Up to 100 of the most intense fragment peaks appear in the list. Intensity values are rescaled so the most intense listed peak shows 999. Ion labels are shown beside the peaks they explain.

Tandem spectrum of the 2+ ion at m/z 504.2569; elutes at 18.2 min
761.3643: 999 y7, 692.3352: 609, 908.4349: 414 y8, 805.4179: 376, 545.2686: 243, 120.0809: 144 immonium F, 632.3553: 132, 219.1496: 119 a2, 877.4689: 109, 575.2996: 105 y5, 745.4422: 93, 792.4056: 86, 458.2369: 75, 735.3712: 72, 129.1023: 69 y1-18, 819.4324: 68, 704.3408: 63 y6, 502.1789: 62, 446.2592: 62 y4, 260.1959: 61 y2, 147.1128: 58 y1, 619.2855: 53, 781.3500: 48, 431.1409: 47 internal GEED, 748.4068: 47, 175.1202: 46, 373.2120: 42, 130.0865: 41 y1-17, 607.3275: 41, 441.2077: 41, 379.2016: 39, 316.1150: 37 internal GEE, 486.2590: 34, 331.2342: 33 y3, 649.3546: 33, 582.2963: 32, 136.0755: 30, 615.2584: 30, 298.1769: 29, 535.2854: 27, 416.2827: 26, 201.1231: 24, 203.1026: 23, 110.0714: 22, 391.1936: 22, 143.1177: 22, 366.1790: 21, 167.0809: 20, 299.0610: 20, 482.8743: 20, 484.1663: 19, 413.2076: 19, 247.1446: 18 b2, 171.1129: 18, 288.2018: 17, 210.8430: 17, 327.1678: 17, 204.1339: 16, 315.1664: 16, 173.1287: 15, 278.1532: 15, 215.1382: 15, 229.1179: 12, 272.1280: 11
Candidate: VFGEEDALK
Reliability: secure, 99%
Not ruled out: n/a
Chemical formula: C45H70N10O16 | Error: +2.1 ppm | Bond coverage: 8 of 8 | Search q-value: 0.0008 | Protein: Uncharacterized protein (PPAR00522_LOCUS15349, A0A7S0VA47) | Observed mass: 1006.499 Da | Stretches of unproven order: none

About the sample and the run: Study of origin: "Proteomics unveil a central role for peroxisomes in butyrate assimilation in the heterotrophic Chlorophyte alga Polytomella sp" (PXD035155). Sample: Polytomella sp. SAG 198.80. Sample conditions: strain: SAG 198.80; material: cells; medium: HBP medium with butyrate (1 gC/L); time: exponential growth phase. Proteins were proteolysed with trypsin. Measured on Q Exactive HF.